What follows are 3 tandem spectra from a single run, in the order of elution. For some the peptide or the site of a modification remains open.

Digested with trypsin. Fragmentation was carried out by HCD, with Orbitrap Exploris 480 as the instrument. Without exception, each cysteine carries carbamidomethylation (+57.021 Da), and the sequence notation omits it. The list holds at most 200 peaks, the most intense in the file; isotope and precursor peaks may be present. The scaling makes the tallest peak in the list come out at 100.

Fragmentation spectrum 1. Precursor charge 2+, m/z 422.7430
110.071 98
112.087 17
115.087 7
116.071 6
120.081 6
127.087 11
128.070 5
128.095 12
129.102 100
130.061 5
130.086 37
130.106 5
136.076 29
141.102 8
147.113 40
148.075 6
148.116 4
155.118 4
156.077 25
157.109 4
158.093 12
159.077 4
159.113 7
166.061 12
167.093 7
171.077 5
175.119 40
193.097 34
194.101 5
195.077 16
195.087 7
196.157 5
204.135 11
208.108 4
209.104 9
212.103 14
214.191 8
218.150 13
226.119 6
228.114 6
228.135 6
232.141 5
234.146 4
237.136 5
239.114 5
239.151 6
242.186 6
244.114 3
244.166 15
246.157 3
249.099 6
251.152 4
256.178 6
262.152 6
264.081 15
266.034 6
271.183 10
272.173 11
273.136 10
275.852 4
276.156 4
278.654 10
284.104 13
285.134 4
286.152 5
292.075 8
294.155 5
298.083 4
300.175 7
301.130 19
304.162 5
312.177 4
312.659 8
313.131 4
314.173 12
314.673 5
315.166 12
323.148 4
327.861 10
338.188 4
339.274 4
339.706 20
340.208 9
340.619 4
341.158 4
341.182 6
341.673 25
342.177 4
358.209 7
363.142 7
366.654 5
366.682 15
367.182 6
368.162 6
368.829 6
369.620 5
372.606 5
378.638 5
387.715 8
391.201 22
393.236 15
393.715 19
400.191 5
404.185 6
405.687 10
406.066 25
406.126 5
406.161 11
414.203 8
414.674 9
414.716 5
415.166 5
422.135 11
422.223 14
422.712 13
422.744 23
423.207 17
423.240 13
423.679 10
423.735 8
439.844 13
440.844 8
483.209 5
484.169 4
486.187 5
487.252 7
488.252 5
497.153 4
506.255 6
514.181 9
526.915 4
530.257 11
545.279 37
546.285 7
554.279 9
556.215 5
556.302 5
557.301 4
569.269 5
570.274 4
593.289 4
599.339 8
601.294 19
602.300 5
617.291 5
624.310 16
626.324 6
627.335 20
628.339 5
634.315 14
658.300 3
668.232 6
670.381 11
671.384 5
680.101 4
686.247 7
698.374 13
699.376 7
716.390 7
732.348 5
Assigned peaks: 110.07 imm H | 112.09 imm R-NH3 | 129.10 y1-H2O | 130.09 y1-NH3 | 130.11 y1-H2O 13C | 136.08 imm Y | 147.11 y1 | 148.12 y1 13C | 218.15 y2 | 239.15 b2-NH3 | 256.18 b2 | 278.65 b4²⁺ | 314.17 b5²⁺ | 314.67 b5²⁺ 13C | 393.24 b3 | 422.74 p²⁺ | 556.30 b4 | 599.34 a5 | 627.34 b5 | 628.34 b5 13C | 670.38 a6 | 671.38 a6 13C | 698.37 b6 | 699.38 b6 13C
Leading candidate: VRHYAAK [45%]

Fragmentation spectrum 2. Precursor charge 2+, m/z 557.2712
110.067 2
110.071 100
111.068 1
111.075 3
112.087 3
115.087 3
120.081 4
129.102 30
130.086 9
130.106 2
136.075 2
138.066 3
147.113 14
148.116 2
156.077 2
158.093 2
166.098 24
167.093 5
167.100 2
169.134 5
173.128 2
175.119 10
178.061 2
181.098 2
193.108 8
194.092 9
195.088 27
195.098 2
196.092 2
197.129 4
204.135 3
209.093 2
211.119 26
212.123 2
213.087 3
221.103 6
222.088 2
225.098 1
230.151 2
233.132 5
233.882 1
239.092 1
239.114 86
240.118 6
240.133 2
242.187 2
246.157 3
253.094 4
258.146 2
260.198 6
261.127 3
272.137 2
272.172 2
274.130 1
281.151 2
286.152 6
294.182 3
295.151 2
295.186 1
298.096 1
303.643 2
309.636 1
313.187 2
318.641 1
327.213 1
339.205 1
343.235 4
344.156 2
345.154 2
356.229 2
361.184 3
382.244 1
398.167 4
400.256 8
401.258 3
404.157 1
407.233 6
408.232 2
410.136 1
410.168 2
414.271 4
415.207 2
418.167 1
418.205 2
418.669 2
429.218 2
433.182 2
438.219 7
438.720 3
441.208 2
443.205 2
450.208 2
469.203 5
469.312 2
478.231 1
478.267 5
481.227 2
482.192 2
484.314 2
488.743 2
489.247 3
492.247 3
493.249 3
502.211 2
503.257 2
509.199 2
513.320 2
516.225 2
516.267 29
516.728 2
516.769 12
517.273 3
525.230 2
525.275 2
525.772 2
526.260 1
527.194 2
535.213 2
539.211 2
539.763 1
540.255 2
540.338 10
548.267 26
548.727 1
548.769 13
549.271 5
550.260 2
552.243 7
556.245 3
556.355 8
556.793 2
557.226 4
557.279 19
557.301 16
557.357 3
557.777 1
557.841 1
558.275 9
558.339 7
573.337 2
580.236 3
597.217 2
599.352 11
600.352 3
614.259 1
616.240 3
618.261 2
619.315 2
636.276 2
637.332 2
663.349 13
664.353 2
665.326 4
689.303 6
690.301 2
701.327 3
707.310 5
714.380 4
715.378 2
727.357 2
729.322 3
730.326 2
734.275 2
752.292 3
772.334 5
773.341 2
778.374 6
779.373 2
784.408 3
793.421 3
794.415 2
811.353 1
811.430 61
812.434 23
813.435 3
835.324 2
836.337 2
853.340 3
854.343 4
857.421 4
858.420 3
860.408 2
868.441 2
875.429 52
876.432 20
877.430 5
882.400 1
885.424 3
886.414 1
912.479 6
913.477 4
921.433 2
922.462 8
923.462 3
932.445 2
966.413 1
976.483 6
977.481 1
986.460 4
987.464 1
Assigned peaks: 110.07 imm H | 111.08 imm H 13C | 129.10 y1-H2O | 130.09 y1-NH3 | 130.11 y1-H2O 13C | 147.11 y1 | 148.12 y1 13C | 211.12 a2 | 212.12 a2 13C | 213.09 internal PD | 221.10 b2-H2O | 233.13 internal M(+15.99)L-CO | 239.11 b2 | 240.12 b2 13C | 242.19 y2-H2O | 260.20 y2 | 261.13 internal M(+15.99)L | 295.15 y5-NH3²⁺ | 309.64 b6-H2O²⁺ | 318.64 b6²⁺ | 343.24 y3-CH4SO | 345.15 b7-H2O²⁺ | 398.17 internal PDGQ | 404.16 internal GQAM(+15.99) | 407.23 y3 | 408.23 y3 13C | 414.27 y4-CH4SO | 418.67 b8-H2O²⁺ | 429.22 y8-H2O²⁺ | 433.18 b4-H2O | 438.22 y8²⁺ | 438.72 y8²⁺ 13C | 469.20 internal PDGQA | 478.27 y4 | 488.74 y9²⁺ | 525.28 p-CH4SO²⁺ | 525.77 p-CH4SO²⁺ 13C | 548.27 p-H2O²⁺ | 548.77 p-H2O²⁺ 13C | 549.27 p-H2O²⁺ 13C2 | 599.35 y6-CH4SO | 600.35 y6-CH4SO 13C | 616.24 internal PDGQAM(+15.99) | 618.26 b6-H2O | 636.28 b6 | 663.35 y6 | 664.35 y6 13C | 689.30 b7-H2O | 690.30 b7-H2O 13C | 707.31 b7 | 714.38 y7-CH4SO | 715.38 y7-CH4SO 13C | 778.37 y7 | 779.37 y7 13C | 811.43 y8-CH4SO | 812.43 y8-CH4SO 13C | 813.44 y8-CH4SO 13C2 | 836.34 b8-H2O | 854.34 b8 | 857.42 y8-H2O | 858.42 y8-H2O 13C | 875.43 y8 | 876.43 y8 13C | 877.43 y8 13C2 | 912.48 y9-CH4SO | 913.48 y9-CH4SO 13C | 976.48 y9 | 977.48 y9 13C
Leading candidate: HTPDGQAM(+15.99)LK [99%]

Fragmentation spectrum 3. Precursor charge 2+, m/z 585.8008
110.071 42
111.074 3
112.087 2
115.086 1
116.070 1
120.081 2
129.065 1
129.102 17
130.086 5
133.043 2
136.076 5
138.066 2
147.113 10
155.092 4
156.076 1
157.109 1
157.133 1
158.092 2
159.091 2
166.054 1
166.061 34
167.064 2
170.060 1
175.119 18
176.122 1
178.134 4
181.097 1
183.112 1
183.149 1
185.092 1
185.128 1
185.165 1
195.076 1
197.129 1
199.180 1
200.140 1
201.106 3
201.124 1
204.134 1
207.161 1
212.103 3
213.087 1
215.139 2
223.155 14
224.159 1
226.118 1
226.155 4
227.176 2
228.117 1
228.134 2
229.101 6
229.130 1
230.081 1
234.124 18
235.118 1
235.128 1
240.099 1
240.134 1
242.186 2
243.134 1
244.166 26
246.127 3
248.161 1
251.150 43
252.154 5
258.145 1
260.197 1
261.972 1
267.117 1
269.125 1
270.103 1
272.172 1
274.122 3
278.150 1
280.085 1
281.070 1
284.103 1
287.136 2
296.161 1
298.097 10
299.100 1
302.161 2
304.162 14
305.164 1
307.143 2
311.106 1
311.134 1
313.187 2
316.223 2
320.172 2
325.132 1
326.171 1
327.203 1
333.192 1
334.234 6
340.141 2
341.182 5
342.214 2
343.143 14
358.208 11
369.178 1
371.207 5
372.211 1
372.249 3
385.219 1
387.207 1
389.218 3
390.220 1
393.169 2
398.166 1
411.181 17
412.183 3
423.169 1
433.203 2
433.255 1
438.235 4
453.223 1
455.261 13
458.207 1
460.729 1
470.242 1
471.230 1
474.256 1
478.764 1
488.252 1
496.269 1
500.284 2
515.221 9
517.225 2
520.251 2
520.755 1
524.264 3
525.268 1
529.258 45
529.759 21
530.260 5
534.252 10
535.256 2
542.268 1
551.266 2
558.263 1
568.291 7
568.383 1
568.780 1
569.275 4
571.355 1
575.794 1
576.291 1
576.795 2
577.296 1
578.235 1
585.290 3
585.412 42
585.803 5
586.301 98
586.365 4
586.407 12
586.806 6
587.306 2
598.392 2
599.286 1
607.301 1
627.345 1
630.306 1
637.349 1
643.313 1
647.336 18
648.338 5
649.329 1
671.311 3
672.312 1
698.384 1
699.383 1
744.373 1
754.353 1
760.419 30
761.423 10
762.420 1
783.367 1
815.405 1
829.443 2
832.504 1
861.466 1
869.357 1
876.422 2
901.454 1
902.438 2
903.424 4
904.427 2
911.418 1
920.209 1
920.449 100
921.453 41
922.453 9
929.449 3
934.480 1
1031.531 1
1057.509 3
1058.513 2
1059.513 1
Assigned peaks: 110.07 imm H | 111.07 imm H 13C | 112.09 imm R-NH3 | 133.04 imm C(cam) | 157.11 y1-H2O | 158.09 y1-NH3 | 175.12 y1 | 176.12 y1 13C | 197.13 internal LT-H2O | 199.18 internal IL-CO | 215.14 internal LT | 223.16 a2 | 224.16 a2 13C | 227.18 internal IL | 246.13 internal CI-CO | 251.15 b2 | 252.15 b2 13C | 270.10 internal HC-CO | 274.12 internal CI | 287.14 y2-NH3 | 298.10 internal HC | 299.10 internal HC 13C | 304.16 y2 | 305.16 y2 13C | 387.21 internal CIL | 393.17 b3-H2O | 411.18 b3 | 412.18 b3 13C | 433.20 y3 | 460.73 y7²⁺ | 488.25 internal CILT | 496.27 a4 | 517.23 y4-NH3 | 520.25 y8-H2O²⁺ | 520.76 y8-H2O²⁺ 13C | 524.26 b4 | 525.27 b4 13C | 529.26 y8²⁺ | 529.76 y8²⁺ 13C | 530.26 y8²⁺ 13C2 | 534.25 y4 | 535.26 y4 13C | 576.80 p-H2O²⁺ | 577.30 p-H2O²⁺ 13C | 585.80 p²⁺ | 630.31 y5-NH3 | 637.35 b5 | 647.34 y5 | 648.34 y5 13C | 760.42 y6 | 761.42 y6 13C | 762.42 y6 13C2 | 902.44 y7-H2O | 903.42 y7-NH3 | 904.43 y7-NH3 13C | 920.45 y7 | 921.45 y7 13C | 922.45 y7 13C2 | 1057.51 y8 | 1058.51 y8 13C | 1059.51 y8 13C2
Leading candidate: IHCILTEER [99%]